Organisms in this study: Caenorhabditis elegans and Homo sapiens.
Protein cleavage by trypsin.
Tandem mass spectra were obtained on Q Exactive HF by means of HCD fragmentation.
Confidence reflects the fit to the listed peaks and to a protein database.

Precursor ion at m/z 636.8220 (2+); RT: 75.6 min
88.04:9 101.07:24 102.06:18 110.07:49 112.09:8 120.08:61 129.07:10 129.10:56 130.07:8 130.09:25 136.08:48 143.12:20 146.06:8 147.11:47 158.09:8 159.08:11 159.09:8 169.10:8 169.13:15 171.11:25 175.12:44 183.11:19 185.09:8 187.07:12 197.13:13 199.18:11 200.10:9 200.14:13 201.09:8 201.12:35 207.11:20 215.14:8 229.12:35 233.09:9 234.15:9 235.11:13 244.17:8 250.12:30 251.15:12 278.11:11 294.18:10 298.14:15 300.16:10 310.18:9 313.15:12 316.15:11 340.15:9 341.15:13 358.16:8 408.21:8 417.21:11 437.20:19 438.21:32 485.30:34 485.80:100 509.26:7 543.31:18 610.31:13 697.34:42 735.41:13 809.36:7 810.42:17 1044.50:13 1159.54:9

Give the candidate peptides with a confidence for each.
LDSFLSTTSSSK - 0.99

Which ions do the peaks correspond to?
88.04 [immonium D], 120.08 [immonium F], 129.10 [y(1)-18], 130.09 [y(1)-17], 147.11 [y(1)], 201.12 [a(2)], 229.12 [b(2)], 234.15 [y(2)], 298.14 [b(3)-18], 316.15 [b(3)], 408.21 [y(4)], 509.26 [y(5)], 610.31 [y(6)], 697.34 [y(7)], 810.42 [y(8)], 1044.50 [y(10)], 1159.54 [y(11)]

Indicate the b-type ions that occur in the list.
b2 and b3.

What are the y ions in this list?
y1, y2, y4, y5, y6, y7, y8, y10 and y11.

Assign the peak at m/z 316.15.
The annotation at m/z 316.15 is b(3), which stands for the first 3 residues (LDS), charge 1+.